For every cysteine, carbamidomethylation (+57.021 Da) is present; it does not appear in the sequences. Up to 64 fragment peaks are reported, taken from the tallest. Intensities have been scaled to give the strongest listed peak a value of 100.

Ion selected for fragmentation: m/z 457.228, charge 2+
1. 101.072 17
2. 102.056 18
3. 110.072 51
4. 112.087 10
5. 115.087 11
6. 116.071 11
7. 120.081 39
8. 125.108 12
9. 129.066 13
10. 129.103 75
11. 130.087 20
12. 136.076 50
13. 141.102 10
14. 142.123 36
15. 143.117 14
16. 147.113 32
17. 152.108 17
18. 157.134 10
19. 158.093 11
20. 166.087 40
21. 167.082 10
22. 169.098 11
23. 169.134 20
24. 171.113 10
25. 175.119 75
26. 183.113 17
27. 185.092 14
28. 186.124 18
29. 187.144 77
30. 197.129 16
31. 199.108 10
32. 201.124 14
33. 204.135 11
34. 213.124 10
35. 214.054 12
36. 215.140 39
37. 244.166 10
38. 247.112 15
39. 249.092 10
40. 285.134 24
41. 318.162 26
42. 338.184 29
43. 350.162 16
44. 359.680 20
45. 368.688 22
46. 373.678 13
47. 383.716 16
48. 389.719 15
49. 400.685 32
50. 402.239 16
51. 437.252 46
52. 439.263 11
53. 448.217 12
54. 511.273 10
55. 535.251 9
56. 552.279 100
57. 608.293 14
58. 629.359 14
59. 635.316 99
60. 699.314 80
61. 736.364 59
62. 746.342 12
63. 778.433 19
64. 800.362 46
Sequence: LTM(+15.99)DVYR, probability 0.99
PTMs: oxidation on M3
Calculated monoisotopic mass: 912.4375 Da
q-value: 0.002
Residues whose order the peaks leave open: none
Marked peaks:
imm(R-17): 112.087
imm(Y): 136.076
y(1)-17: 158.093
y(1): 175.119
a(2): 187.144
b(2)-18: 197.129
b(2): 215.140
y(5)-64(2+): 318.162
y(2): 338.184
y(5)(2+): 350.162
y(6)-64(2+): 368.688
y(6)(2+): 400.685
y(3): 437.252
precursor-18(2+): 448.217
y(4)-17: 535.251
y(4): 552.279
y(5)-64: 635.316
y(5): 699.314
y(6)-64: 736.364
y(6): 800.362

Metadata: The sample was digested using trypsin. Instrument: Q Exactive; fragmentation: HCD.